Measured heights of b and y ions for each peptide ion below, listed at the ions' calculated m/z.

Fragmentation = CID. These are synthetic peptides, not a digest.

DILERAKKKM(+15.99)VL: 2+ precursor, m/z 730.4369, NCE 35
229.118 (1) b(2)
231.170 (1) y(2)
342.202 (1) b(3)
378.206 (1) y(3)
417.267 (1) y(7)²⁺
471.245 (2) b(4)
477.790 (1) b(8)²⁺
495.318 (1) y(8)²⁺
506.301 (3) y(4)
541.838 (6) b(9)²⁺
559.839 (2) y(9)²⁺
615.355 (6) b(10)²⁺
616.381 (5) y(10)²⁺
627.346 (2) b(5)
634.396 (5) y(5)
664.890 (14) b(11)²⁺
672.923 (18) y(11)²⁺
698.383 (100) b(6)
762.491 (1) y(6)
826.478 (6) b(7)
833.528 (1) y(7)
954.573 (8) b(8)
989.629 (1) y(8)
1082.668 (5) b(9)
1118.671 (1) y(9)
1229.703 (1) b(10)
1231.755 (1) y(10)
1328.772 (1) b(11)

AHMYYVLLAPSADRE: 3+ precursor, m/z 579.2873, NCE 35
209.103 (1) b(2)
210.098 (1) y(3)²⁺
245.616 (1) y(4)²⁺
252.107 (1) b(4)²⁺
289.132 (1) y(5)²⁺
304.162 (2) y(2)
337.659 (34) y(6)²⁺
340.144 (1) b(3)
373.177 (11) y(7)²⁺
383.173 (1) b(6)²⁺
419.188 (3) y(3)
439.715 (6) b(7)²⁺
486.261 (2) y(9)²⁺
490.226 (4) y(4)
496.257 (41) b(8)²⁺
503.207 (1) b(4)
531.776 (71) b(9)²⁺
580.302 (1) b(10)²⁺
617.327 (1) y(11)²⁺
623.818 (1) b(11)²⁺
659.337 (2) b(12)²⁺
666.270 (1) b(5)
674.310 (100) y(6)
716.850 (1) b(13)²⁺
745.348 (12) y(7)
764.379 (1) y(13)²⁺
765.339 (3) b(6)
794.901 (8) b(14)²⁺
858.432 (3) y(8)
878.423 (11) b(7)
971.516 (1) y(9)
991.507 (6) b(8)
1062.544 (11) b(9)
1233.647 (1) y(11)

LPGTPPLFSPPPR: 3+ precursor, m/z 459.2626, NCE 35
175.119 (6) y(1)
185.116 (8) y(3)²⁺
211.144 (3) b(2)
233.642 (83) y(4)²⁺
268.166 (2) b(3)
272.172 (4) y(2)
277.158 (96) y(5)²⁺
350.692 (39) y(6)²⁺
369.213 (36) b(4)
369.224 (36) y(3)
407.235 (4) y(7)²⁺
466.266 (100) b(5)
466.277 (100) y(4)
504.287 (4) y(9)²⁺
553.309 (40) y(5)
583.322 (7) y(11)²⁺
631.848 (6) y(12)²⁺
676.403 (8) b(7)
700.378 (7) y(6)
813.462 (1) y(7)
823.471 (10) b(8)
910.503 (2) b(9)
910.515 (2) y(8)

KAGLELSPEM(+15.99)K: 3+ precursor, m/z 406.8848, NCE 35
129.084 (5) b(3)²⁺
147.113 (1) y(1)
200.139 (1) b(2)
212.099 (1) y(3)²⁺
250.147 (2) b(5)²⁺
257.161 (1) b(3)
260.625 (81) y(4)²⁺
294.148 (3) y(2)
304.141 (35) y(5)²⁺
306.689 (15) b(6)²⁺
350.205 (100) b(7)²⁺
360.683 (18) y(6)²⁺
370.245 (5) b(4)
423.191 (2) y(3)
425.205 (1) y(7)²⁺
463.253 (2) b(9)²⁺
481.747 (1) y(8)²⁺
499.287 (27) b(5)
510.258 (2) y(9)²⁺
520.244 (87) y(4)
536.771 (11) b(10)²⁺
545.776 (1) y(10)²⁺
607.276 (22) y(5)
612.372 (27) b(6)
699.404 (26) b(7)
720.360 (3) y(6)

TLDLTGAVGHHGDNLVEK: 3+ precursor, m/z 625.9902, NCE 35
188.116 (1) y(3)²⁺
215.139 (4) b(2)
276.155 (1) y(2)
330.166 (6) b(3)
359.193 (1) y(6)²⁺
375.224 (1) y(3)
443.250 (2) b(4)
456.233 (1) y(8)²⁺
483.256 (1) b(10)²⁺
488.308 (1) y(4)
524.762 (1) y(9)²⁺
544.298 (2) b(5)
551.786 (1) b(11)²⁺
553.273 (4) y(10)²⁺
580.296 (1) b(12)²⁺
601.319 (1) b(6)
602.351 (4) y(5)
602.807 (4) y(11)²⁺
637.810 (1) b(13)²⁺
638.326 (2) y(12)²⁺
666.836 (19) y(13)²⁺
672.356 (1) b(7)
694.831 (1) b(14)²⁺
717.360 (26) y(14)²⁺
717.378 (26) y(6)
751.373 (1) b(15)²⁺
771.425 (1) b(8)
773.902 (16) y(15)²⁺
774.399 (16) y(7)
800.908 (1) b(16)²⁺
828.446 (1) b(9)
831.416 (100) y(16)²⁺
865.429 (2) b(17)²⁺
887.958 (2) y(17)²⁺
911.458 (1) y(8)
965.505 (1) b(10)
1048.517 (1) y(9)
1105.538 (1) y(10)
1159.585 (1) b(12)
1204.607 (1) y(11)
1388.655 (1) b(14)

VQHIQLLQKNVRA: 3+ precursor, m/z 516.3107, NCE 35
173.116 (1) y(3)²⁺
183.100 (1) b(3)²⁺
228.134 (5) b(2)
230.137 (1) y(4)²⁺
246.156 (1) y(2)
294.185 (1) y(5)²⁺
345.224 (1) y(3)
358.214 (1) y(6)²⁺
360.214 (1) b(6)²⁺
365.193 (6) b(3)
414.756 (1) y(7)²⁺
459.267 (7) y(4)
471.298 (2) y(8)²⁺
480.785 (2) b(8)²⁺
535.327 (6) y(9)²⁺
587.362 (3) y(5)
591.870 (21) y(10)²⁺
601.854 (1) b(10)²⁺
606.336 (1) b(5)
660.399 (100) y(11)²⁺
715.421 (6) y(6)
719.420 (2) b(6)
724.428 (3) y(12)²⁺
729.439 (1) b(12)²⁺
828.505 (1) y(7)
832.504 (2) b(7)
941.589 (1) y(8)
960.562 (1) b(8)
1069.648 (1) y(9)
1182.732 (1) y(10)
1202.700 (1) b(10)

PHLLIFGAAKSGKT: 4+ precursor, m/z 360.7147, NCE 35
118.063 (1) b(2)²⁺
120.066 (8) y(1)
196.611 (1) y(4)²⁺
197.787 (1) y(6)³⁺
221.466 (1) y(7)³⁺
231.147 (5) b(4)²⁺
235.119 (6) b(2)
240.473 (2) y(8)³⁺
248.160 (1) y(2)
287.689 (6) b(5)²⁺
289.496 (50) y(9)³⁺
296.177 (3) y(6)²⁺
305.182 (1) y(3)
327.191 (19) y(10)³⁺
331.695 (5) y(7)²⁺
348.203 (4) b(3)
350.215 (1) b(10)³⁺
360.206 (1) y(8)²⁺
361.223 (1) b(6)²⁺
379.226 (1) b(11)³⁺
389.734 (1) b(7)²⁺
392.214 (5) y(4)
398.233 (1) b(12)³⁺
402.580 (1) y(12)³⁺
425.253 (8) b(8)²⁺
433.740 (100) y(9)²⁺
440.931 (1) b(13)³⁺
448.266 (1) y(13)³⁺
461.287 (40) b(4)
490.282 (25) y(10)²⁺
520.309 (1) y(5)
524.819 (1) b(10)²⁺
574.371 (19) b(5)
591.346 (3) y(6)
596.846 (1) b(12)²⁺
603.366 (1) y(12)²⁺
662.383 (1) y(7)
719.405 (1) y(8)
721.440 (1) b(6)
778.461 (1) b(7)
849.498 (1) b(8)
866.473 (1) y(9)

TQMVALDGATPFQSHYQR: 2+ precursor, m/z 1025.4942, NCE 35
303.178 (1) y(2)
361.154 (5) b(3)
460.222 (4) b(4)
466.241 (5) y(3)
531.260 (3) b(5)
582.283 (1) y(9)²⁺
603.300 (7) y(4)
644.344 (4) b(6)
646.313 (5) y(11)²⁺
690.332 (14) y(5)
703.826 (2) y(12)²⁺
759.371 (13) b(7)
760.368 (4) y(13)²⁺
795.887 (7) y(14)²⁺
816.392 (2) b(8)
818.390 (7) y(6)
845.421 (6) y(15)²⁺
874.409 (1) b(16)²⁺
887.429 (7) b(9)
910.941 (12) y(16)²⁺
938.438 (1) b(17)²⁺
965.459 (4) y(7)
974.970 (1) y(17)²⁺
988.477 (14) b(10)
1062.512 (100) y(8)
1085.530 (1) b(11)
1163.559 (41) y(9)
1232.598 (2) b(12)
1234.596 (9) y(10)
1291.618 (78) y(11)
1360.657 (3) b(13)
1406.645 (32) y(12)
1447.689 (2) b(14)
1519.729 (16) y(13)
1584.748 (6) b(15)
1590.766 (15) y(14)
1689.834 (2) y(15)
1747.811 (4) b(16)
1820.875 (2) y(16)
1875.869 (5) b(17)